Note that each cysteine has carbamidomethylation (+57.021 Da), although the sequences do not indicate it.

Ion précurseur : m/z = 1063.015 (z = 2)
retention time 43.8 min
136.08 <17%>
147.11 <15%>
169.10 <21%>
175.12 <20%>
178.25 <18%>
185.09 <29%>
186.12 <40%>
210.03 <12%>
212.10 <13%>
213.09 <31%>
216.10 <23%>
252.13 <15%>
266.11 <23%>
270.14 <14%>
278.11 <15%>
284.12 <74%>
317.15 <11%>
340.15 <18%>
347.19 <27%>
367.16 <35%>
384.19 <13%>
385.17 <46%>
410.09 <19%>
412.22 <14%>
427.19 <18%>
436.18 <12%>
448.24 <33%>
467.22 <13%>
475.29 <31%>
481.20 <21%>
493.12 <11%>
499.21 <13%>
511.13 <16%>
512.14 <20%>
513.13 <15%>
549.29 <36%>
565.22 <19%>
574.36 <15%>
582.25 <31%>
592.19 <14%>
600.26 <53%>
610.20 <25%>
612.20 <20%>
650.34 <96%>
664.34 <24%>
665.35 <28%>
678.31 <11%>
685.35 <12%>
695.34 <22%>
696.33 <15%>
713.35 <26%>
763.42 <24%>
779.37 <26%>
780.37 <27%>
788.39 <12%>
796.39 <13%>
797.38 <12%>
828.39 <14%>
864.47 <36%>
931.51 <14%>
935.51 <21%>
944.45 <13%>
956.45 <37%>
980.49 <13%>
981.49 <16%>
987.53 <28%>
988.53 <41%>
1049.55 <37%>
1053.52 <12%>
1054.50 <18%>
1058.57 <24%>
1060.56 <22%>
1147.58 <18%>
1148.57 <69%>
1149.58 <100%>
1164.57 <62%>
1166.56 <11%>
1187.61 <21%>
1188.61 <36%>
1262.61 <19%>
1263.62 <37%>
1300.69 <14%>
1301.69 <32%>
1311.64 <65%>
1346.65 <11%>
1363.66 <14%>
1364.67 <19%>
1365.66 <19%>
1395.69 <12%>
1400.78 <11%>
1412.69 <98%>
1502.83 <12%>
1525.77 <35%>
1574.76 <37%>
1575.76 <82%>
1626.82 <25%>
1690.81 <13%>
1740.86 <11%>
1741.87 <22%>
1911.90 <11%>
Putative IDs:
#1 DPATNTLTFDNATITTTAEK (prob. 99%)
Mods: none
Elemental formula: C90H145N23O36
Monoisotopic mass: 2124.0223 Da
Bond coverage: 17 of 19
Measured neutral mass: 2124.015 Da
Cleavage: one end was not made by the enzyme
Residues whose order the peaks leave open: D1-P2, A18-E19
What each peak is: y1 (147.11), y3 (347.19), y4 (448.24), y5 (549.29), y6 (650.34), y7 (763.42), y8 (864.47), y9 (935.51), y10 (1049.55), y11 (1164.57), y12 (1311.64), y13 (1412.69), y14 (1525.77), y15 (1626.82), y16 (1740.86), b2 (213.09), b3 (284.12), b4 (385.17), b5 (499.21), b6 (600.26), b7 (713.35), b3-H2O (266.11), b4-H2O (367.16), b5-H2O (481.20), b6-H2O (582.25), b7-H2O (695.34), b8-H2O (796.39), a2 (185.09), a7 (685.35), precursor-NH3++ (1054.50), int(PA) (169.10), int(TN) (216.10), int(PAT-H2O) (252.13), int(PAT) (270.14), int(TNT) (317.15), int(PATN) (384.19), y16 isotope (1741.87)

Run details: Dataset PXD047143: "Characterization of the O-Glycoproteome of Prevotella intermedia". Biological source: Prevotella intermedia ATCC 25611 = DSM 20706. Recorded for this sample: strain: ATCC 25611. Protease: trypsin. Acquisition was done on Orbitrap Fusion Lumos.